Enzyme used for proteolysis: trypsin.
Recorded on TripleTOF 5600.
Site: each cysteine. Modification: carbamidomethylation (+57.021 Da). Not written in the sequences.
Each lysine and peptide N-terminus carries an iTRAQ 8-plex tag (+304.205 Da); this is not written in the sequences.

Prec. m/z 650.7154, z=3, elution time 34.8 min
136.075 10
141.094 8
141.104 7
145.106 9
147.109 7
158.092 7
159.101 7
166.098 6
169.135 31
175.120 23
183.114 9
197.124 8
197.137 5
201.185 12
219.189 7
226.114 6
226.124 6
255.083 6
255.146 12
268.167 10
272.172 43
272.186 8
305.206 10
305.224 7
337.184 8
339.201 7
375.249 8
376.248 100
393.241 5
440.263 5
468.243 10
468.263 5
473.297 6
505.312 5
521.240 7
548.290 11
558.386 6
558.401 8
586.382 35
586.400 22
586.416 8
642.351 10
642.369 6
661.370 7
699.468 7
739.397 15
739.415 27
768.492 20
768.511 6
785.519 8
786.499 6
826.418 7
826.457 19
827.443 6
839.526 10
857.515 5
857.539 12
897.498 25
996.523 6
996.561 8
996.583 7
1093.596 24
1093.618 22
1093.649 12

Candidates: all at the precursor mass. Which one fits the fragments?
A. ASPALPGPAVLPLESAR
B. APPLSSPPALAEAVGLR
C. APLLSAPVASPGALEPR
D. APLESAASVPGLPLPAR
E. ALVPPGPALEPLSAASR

C
The b and y ion matches total 2 for A, 7 for B, 13 for C, 5 for D and 3 for E.

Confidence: very high, 99%
Peak identities: 158.092 = y1-17, 175.120 = y1, 255.146 = y2-17, 268.167 = int APV, 272.172 = y2, 339.201 = int APVA, 376.248 = b1, 468.243 = int PGALE, 473.297 = b2, 558.386 = a3, 586.382 = b3, 642.351 = y6, 699.468 = b4, 739.415 = y7, 768.492 = b5-18, 786.499 = b5, 826.457 = y8, 839.526 = b6-18, 857.539 = b6, 996.561 = y10, 1093.596 = y11